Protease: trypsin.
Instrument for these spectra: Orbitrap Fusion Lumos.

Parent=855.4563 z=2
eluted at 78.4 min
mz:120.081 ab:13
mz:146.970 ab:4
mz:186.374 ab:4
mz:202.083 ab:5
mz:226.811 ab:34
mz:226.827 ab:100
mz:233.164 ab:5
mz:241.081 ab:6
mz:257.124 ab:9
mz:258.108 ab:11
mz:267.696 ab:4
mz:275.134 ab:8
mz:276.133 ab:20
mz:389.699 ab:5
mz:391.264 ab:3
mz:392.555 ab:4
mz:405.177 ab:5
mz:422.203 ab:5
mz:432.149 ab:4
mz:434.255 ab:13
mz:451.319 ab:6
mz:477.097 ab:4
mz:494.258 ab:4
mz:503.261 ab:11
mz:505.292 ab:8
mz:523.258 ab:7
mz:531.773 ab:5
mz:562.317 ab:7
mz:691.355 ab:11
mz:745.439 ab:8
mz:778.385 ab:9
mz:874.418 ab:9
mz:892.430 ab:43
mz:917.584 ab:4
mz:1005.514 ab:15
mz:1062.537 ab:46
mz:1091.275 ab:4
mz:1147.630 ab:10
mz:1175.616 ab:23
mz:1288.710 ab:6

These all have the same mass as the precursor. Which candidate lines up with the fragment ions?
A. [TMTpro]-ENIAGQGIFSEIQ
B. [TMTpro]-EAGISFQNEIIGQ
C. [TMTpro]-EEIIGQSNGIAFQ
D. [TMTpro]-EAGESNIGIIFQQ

D
Ion matches (b and y): 1 for A, 3 for B, 3 for C and 12 for D.

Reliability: firm
Matched peaks: 1062.537 is b8, 892.430 is b6, 1175.616 is b9, 276.133 is FQ internal, 1005.514 is b7, 120.081 is Imm-F, 434.255 is b1, 258.108 is y2-NH3, 691.355 is b4, 1147.630 is a9, 874.418 is b6-H2O, 257.124 is y2-H2O, 778.385 is b5, 505.292 is b2, 275.134 is y2, 562.317 is b3, 1288.710 is b10, 202.083 is SN internal, 405.177 is y3-NH3, 422.203 is y3